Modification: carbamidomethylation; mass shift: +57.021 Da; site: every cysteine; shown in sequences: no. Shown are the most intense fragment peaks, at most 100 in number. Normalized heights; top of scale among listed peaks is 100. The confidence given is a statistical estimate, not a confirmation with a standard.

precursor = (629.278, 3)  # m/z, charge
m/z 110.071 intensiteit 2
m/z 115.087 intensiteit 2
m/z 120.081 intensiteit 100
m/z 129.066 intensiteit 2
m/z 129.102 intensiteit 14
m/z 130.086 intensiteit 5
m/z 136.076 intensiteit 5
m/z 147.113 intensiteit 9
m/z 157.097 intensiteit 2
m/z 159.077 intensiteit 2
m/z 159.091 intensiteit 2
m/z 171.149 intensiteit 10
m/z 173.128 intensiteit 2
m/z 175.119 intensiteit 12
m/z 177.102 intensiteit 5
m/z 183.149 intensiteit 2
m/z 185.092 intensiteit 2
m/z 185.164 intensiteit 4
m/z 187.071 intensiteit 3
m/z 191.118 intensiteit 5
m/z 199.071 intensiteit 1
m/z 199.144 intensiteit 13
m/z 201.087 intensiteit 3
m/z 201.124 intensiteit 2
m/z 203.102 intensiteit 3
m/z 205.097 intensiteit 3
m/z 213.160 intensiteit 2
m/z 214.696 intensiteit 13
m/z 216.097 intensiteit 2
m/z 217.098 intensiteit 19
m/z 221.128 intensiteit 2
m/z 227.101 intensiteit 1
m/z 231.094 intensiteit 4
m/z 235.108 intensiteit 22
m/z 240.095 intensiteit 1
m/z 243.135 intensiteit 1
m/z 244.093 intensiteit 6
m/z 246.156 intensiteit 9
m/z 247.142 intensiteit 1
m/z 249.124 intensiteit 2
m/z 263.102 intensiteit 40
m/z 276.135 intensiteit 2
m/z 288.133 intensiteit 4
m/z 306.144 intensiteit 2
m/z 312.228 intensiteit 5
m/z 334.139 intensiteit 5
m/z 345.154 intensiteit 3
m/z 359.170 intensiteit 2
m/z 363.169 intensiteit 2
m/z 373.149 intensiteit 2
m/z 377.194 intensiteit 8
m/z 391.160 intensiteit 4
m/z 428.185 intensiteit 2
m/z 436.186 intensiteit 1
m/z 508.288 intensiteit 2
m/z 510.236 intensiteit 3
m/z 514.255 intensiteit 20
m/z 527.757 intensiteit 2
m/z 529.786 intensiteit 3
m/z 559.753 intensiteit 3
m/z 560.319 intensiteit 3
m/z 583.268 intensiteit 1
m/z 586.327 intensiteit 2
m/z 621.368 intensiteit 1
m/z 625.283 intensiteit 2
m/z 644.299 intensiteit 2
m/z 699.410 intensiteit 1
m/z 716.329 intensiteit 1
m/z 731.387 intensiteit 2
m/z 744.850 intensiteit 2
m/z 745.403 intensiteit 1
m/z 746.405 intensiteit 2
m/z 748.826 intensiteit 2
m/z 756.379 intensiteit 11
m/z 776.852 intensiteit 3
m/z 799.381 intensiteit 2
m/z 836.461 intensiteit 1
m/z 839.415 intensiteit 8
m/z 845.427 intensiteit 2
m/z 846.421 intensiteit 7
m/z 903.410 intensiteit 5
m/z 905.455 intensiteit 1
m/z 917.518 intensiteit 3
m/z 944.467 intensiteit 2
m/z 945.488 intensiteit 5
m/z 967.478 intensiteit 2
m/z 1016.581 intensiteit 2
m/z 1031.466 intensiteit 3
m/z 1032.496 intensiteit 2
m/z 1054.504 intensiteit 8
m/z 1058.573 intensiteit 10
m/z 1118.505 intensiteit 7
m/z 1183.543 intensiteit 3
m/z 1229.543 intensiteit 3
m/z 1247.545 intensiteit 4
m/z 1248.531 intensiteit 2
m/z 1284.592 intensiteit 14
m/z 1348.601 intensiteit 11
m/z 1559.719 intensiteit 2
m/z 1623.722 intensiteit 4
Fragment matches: 110.071 H immonium; 120.081 F immonium; 129.066 int. AG; 159.077 int. DA-CO; 175.119 y1; 177.102 int. GF-CO; 187.071 int. DA; 205.097 int. GF; 216.097 int. SQ; 221.128 int. FT-CO; 235.108 a2; 243.135 int. LE; 244.093 int. DAG; 246.156 y2; 249.124 int. FT; 263.102 b2; 276.135 int. AGF; 306.144 a3; 334.139 b3; 373.149 b4-H2O; 377.194 y3; 391.160 b4; 514.255 y4; 527.757 y9-CH4SO++; 559.753 y9++; 625.283 y5-H2O; 744.850 y13-CH4SO++; 756.379 y6; 776.852 y13++; 839.415 y7-CH4SO; 903.410 y7; 967.478 y8-CH4SO; 1031.466 y8; 1054.504 y9-CH4SO; 1118.505 y9; 1183.543 y10-CH4SO; 1229.543 y10-H2O; 1247.545 y10; 1284.592 y11-CH4SO; 1348.601 y11; 1559.719 y14-CH4SO; 1623.722 y14
Putative peptide: FDAGFTESQM[+15.9949]LEHMAR (99%)
PTMs: oxidation on M10 | Formula: C80H120N22O27S2 | Calculated monoisotopic mass: 1884.8135 Da | Share of listed intensity explained: 63% | Bonds covered: 13 of 15 | Species: Brachypodium distachyon | Residues the ladder does not order: F1-D2, L11-E12

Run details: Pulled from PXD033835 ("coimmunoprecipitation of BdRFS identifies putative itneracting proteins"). The sample originates from Brachypodium distachyon. The sample: material: leaf; health: healthy; extract: co-immunoprecipitation eluate, in-gel trypsin digest. Proteolysis: trypsin. Source instrument: Q Exactive HF. Processing: isotope clusters collapsed and converted to charge 1; other peaks left as measured.